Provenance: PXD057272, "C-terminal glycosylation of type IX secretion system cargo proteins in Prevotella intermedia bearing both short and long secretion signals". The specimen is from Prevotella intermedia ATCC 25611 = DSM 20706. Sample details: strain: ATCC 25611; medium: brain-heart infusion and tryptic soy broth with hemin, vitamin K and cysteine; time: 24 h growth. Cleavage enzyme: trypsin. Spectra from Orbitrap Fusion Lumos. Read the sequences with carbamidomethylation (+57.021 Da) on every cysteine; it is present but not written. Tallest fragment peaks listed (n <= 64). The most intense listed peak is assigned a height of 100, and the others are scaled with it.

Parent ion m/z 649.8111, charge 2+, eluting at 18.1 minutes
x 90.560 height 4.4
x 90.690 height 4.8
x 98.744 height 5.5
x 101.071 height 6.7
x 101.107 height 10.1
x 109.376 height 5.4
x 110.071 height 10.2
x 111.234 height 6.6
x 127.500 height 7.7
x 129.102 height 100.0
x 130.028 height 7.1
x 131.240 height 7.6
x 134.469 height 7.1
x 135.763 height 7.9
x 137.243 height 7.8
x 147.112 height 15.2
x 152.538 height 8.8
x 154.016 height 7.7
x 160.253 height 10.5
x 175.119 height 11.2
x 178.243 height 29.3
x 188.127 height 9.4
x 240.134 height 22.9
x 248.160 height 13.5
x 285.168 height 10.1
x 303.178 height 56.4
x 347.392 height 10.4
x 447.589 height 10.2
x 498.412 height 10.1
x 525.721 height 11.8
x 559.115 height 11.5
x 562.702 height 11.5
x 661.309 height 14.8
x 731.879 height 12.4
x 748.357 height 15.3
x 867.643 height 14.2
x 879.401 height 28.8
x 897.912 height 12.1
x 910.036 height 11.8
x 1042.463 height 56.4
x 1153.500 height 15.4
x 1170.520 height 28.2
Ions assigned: 175.119 -> y1; 303.178 -> y2; 748.357 -> y6; 879.401 -> y7; 1042.463 -> y8; 1170.520 -> y9; 285.168 -> y2-H2O; 1153.500 -> y9-NH3; 240.134 -> b2-NH3; 661.309 -> b5-H2O; 101.107 -> a1; 101.071 -> immonium Q
Rank 1: KQYMQTTDQR
Assignment confidence: 0.99
Chemical formula: C53H87N17O19S
Mass error: -0.6 ppm
Cleavages seen: 6 of 9
Protein match: Phosphopantetheine adenylyltransferase (coaD, A0AAD1BGD0)
Observed mass: 1297.608 Da
Stretches of unproven order: Q5-D8